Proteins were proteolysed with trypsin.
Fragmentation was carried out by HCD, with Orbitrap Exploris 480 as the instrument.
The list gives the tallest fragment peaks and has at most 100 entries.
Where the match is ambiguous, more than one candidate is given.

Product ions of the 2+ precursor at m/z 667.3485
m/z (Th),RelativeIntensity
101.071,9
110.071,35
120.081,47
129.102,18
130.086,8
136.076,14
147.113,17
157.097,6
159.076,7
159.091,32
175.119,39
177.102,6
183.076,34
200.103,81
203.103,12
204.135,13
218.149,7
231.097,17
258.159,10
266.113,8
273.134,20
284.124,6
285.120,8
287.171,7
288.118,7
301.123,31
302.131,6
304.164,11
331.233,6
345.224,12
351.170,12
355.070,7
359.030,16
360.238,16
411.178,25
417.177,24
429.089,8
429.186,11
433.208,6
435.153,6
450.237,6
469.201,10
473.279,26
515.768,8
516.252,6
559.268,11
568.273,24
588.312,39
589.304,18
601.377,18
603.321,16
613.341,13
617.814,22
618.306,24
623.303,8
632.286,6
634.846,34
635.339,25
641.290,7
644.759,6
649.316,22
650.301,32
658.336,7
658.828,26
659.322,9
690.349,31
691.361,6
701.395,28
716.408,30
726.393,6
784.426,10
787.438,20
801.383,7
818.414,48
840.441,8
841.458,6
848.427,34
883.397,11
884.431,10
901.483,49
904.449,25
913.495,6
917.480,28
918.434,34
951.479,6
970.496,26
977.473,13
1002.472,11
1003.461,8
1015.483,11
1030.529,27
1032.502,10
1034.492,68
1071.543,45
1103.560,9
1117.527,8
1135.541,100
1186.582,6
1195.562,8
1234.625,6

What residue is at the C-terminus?
Arginine (R).

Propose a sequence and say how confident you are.
VGFENADQIGKR
Match confidence: secure
Could also be: none

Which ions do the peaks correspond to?
imm(Q) = 101.071; imm(F) = 120.081; a2 = 129.102; b2 = 157.097; y1 = 175.119; b3 = 304.164; y3 = 360.238; b4 = 433.208; y9^2 = 515.768; y10^2 = 589.304; y5 = 601.377; y11^2 = 617.814; parent-18^2 = 658.336; parent-17^2 = 658.828; y6 = 716.408; y7 = 787.438; y8 = 901.483; y9 = 1030.529; y11 = 1234.625
Further peaks fit a co-eluting peptide: HYQPDEIVM[Oxidation]GK, charge 2, m/z 666.82; its peaks: y1 = 147.113; y2 = 204.135; y3 = 351.170; b3 = 429.186; y4 = 450.237; b7 = 883.397; y8 = 904.449; y9 = 1032.502; y10 = 1195.562